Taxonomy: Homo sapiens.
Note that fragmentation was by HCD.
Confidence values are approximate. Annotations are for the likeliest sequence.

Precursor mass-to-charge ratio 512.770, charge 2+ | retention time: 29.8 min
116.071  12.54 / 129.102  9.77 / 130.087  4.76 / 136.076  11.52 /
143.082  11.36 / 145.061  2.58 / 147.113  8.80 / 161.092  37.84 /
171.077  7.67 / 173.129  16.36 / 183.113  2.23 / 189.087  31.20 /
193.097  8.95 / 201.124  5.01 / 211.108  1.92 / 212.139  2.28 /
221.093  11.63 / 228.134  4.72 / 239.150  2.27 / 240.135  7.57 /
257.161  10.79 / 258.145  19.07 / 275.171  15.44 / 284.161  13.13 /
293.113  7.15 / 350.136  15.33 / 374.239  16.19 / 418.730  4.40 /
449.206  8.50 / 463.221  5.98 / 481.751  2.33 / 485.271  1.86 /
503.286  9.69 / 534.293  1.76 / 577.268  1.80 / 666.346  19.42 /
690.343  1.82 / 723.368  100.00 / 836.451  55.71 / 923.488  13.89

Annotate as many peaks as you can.
147.113 y1 +K, 275.171 y2 +Q, 374.239 y3 +V, 503.286 y4 +E, 666.346 y5 +Y, 723.368 y6 +G, 836.451 y7 +L, 418.730 y7^2, 923.488 y8 +S, 189.087 b2 +TS, 129.102 y1-H2O, 130.087 y1-NH3, 257.161 y2-H2O, 258.145 y2-NH3, 485.271 y4-H2O, 171.077 b2-H2O, 284.161 b3-H2O, 161.092 a2, 173.129 internal-SL-CO, 183.113 internal-SL-H2O, 193.097 internal-GY-CO, 201.124 internal-SL, 221.093 internal-GY, 228.134 internal-VQ, 293.113 internal-YE, 350.136 internal-GYE, 449.206 internal-GYEV, 463.221 internal-LGYE, 136.076 imm Y

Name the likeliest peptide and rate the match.
TSLGYEVQK 0.99